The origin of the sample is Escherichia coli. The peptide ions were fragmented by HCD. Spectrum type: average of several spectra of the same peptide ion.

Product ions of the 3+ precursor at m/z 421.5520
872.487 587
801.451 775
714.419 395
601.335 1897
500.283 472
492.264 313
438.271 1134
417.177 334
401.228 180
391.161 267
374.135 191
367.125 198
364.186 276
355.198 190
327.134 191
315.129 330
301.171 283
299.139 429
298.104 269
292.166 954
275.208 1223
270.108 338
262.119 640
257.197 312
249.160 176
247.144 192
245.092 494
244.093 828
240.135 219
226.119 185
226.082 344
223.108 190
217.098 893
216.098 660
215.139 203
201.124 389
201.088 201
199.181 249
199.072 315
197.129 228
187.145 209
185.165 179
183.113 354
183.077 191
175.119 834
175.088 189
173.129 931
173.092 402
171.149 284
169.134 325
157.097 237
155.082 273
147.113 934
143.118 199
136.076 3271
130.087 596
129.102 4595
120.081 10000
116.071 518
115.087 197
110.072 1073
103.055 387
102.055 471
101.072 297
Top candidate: FNEASIYYKK
Confidence: high
Alternative assignments: -
Chemical formula: C60H87N13O17
Share of listed intensity explained: 78%
Peaks accounted for:
872.487 587 = y7
801.451 775 = y6
714.419 395 = y5
601.335 1897 = y4
500.283 472 = ?
492.264 313 = y8-H2O++
438.271 1134 = y3
417.177 334 = ?
401.228 180 = y6++
391.161 267 = b3
374.135 191 = b3-NH3
367.125 198 = ?
364.186 276 = internal-SIY
355.198 190 = ?
327.134 191 = internal-YY
315.129 330 = internal-NEA
301.171 283 = y4++
299.139 429 = internal-YY-CO
298.104 269 = ?
292.166 954 = internal-YK
275.208 1223 = y2
270.108 338 = ?
262.119 640 = b2
257.197 312 = y2-H2O
249.160 176 = ?
247.144 192 = ?
245.092 494 = b2-NH3
244.093 828 = internal-NE
240.135 219 = ?
226.119 185 = ?
226.082 344 = internal-NE-H2O
223.108 190 = ?
217.098 893 = ?
216.098 660 = internal-NE-CO
215.139 203 = ?
201.124 389 = internal-SI
201.088 201 = internal-EA
199.181 249 = ?
199.072 315 = ?
197.129 228 = ?
187.145 209 = ?
185.165 179 = ?
183.113 354 = internal-SI-H2O
183.077 191 = internal-EA-H2O
175.119 834 = ?
175.088 189 = ?
173.129 931 = internal-SI-CO
173.092 402 = internal-EA-CO
171.149 284 = ?
169.134 325 = ?
157.097 237 = ?
155.082 273 = ?
147.113 934 = y1
143.118 199 = ?
136.076 3271 = imm. Y
130.087 596 = y1-NH3
129.102 4595 = y1-H2O
120.081 10000 = imm. F
116.071 518 = ?
115.087 197 = ?
110.072 1073 = ?
103.055 387 = ?
102.055 471 = imm. E
101.072 297 = ?